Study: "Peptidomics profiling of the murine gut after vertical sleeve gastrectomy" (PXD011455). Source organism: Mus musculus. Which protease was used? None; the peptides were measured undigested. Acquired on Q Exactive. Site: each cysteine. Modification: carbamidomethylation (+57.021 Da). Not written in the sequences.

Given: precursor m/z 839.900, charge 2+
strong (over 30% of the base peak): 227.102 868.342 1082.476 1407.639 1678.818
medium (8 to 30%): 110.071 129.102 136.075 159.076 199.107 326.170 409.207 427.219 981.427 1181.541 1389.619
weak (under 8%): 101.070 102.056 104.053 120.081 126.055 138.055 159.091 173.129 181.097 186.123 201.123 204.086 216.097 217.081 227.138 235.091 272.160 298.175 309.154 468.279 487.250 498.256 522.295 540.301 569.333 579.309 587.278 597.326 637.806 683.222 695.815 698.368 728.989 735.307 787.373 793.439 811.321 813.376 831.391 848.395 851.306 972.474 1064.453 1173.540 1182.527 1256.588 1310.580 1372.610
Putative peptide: TGLPEVTIGKCSSNTD [very high]
Modifications: only the fixed ones; Formula: C68H115N19O28S; Theoretical neutral mass: 1677.7880 Da; Share of listed intensity explained: 66%; Bonds covered: 10 of 15; Protein's organism: Mus musculus; Stretches of unproven order: T1-G2, C11-N14, T15-D16
Peak labels: y2 = 235.09, y6 = 683.22, y7 = 811.32, y8 = 868.34, y9 = 981.43, y10 = 1082.48, y11 = 1181.54, y12 = 1310.58, y13 = 1407.64, b2 = 159.08, b3 = 272.16, b5 = 498.26, b6 = 597.33, b7 = 698.37, y2-H2O = 217.08, y10-H2O = 1064.45, y13-H2O = 1389.62, y13-NH3++ = 695.82, b6-H2O = 579.31, b8-H2O = 793.44, prec-NH3++ = 831.39, internal-VT-CO = 173.13, internal-GK = 186.12, internal-PE-CO = 199.11, internal-VT = 201.12, internal-NT = 216.10, internal-PE = 227.10, internal-PEV = 326.17, internal-PEVT = 427.22, internal-PEVTI = 540.30, imm E = 102.06